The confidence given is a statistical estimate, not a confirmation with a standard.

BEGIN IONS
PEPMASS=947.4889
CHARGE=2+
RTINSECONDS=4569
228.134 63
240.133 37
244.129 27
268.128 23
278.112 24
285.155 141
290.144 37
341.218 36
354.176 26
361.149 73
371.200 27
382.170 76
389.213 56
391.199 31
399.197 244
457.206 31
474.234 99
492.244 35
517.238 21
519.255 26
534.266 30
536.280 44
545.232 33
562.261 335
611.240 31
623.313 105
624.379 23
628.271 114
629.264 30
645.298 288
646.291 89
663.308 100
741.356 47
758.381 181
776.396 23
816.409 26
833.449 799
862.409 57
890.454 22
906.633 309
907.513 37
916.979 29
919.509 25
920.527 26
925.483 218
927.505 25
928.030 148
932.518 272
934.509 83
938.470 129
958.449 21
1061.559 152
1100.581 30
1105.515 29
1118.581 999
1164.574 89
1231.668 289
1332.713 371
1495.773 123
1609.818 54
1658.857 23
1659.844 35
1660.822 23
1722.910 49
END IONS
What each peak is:
- y2, 290.144
- y3, 389.213
- y4, 536.280
- y5, 623.313
- y7, 833.449
- y8, 932.518
- y9, 1061.559
- y10, 1118.581
- y11, 1231.668
- y12, 1332.713
- y13, 1495.773
- y14, 1609.818
- y15, 1722.910
- b2, 285.155
- b3, 399.197
- b4, 562.261
- b5, 663.308
- b6, 776.396
- y4-NH3, 519.255
- y10-H2O, 1100.581
- b2-NH3, 268.128
- b3-NH3, 382.170
- b4-NH3, 545.232
- b5-H2O, 645.298
- b6-H2O, 758.381
- a3, 371.200
- a4, 534.266
- internal LN, 228.134
- internal NY, 278.112
- internal LNY, 391.199
- internal LNYT, 492.244
Likeliest peptide: [Carbamyl]-QLNYTIGEVPISFVDR, high, 99%
PTMs: carbamylation on the N-terminus
Chemical formula: C85H132N22O27
Calculated monoisotopic mass: 1892.9632 Da
Matched intensity: 71%
Bonds covered: 13 of 15
From protein: Dolichol-phosphate mannosyltransferase subunit 1 (DPM1, O60762)
Measured neutral mass: 1892.963 Da
Stretches of unproven order: P10-I11, D15-R16

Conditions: Species sampled: Homo sapiens. Conditions of this sample: strain: BT-474; material: cultured breast cancer cells; extract: full proteome, hydrophilic strong anion exchange fractionation; fraction: 12. The peptides come from proteins digested with trypsin. Dissociation method: HCD.